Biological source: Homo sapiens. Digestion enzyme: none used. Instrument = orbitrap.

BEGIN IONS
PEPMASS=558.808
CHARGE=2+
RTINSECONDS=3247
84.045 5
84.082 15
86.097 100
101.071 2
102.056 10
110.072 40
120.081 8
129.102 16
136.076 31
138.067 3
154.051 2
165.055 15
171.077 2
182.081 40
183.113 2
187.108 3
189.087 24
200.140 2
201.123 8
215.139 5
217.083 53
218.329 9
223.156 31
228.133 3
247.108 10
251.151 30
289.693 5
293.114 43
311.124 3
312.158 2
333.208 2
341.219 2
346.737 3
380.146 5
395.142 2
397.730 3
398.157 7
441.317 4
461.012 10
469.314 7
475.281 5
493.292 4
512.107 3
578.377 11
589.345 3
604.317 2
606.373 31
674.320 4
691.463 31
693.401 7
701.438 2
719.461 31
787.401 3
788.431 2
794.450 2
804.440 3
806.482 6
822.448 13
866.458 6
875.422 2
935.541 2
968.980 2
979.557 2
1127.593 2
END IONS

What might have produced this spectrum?
HIKNIISEY
Probability: 99%
Lower-ranked matches: -

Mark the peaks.
imm L/I (86.097) | internal-SE (217.083) | y2-H2O (293.114) | y1 (182.081) | imm H (110.072) | a2 (223.156) | b5 (606.373) | imm Y (136.076) | a6 (691.463) | b6 (719.461) | b2 (251.151) | internal-SE-CO (189.087) | imm K-NH3 (84.082) | a5 (578.377) | imm E (102.056) | internal-IS (201.123) | internal-IKNI (469.314) | y3 (398.157) | b7 (806.482) | y7 (866.458) | y3-H2O (380.146) | b4-H2O (475.281) | imm E-H2O (84.045) | b4 (493.292) | b5-NH3 (589.345) | internal-NI (228.133) | y2 (311.124) | internal-NI-CO (200.140) | internal-IS-H2O (183.113) | internal-NII (341.219) | b8 (935.541) | b6-H2O (701.438) | y8 (979.557)

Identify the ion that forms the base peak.
The identity of the m/z 86.097 peak is imm L/I: the immonium ion of leucine or isoleucine.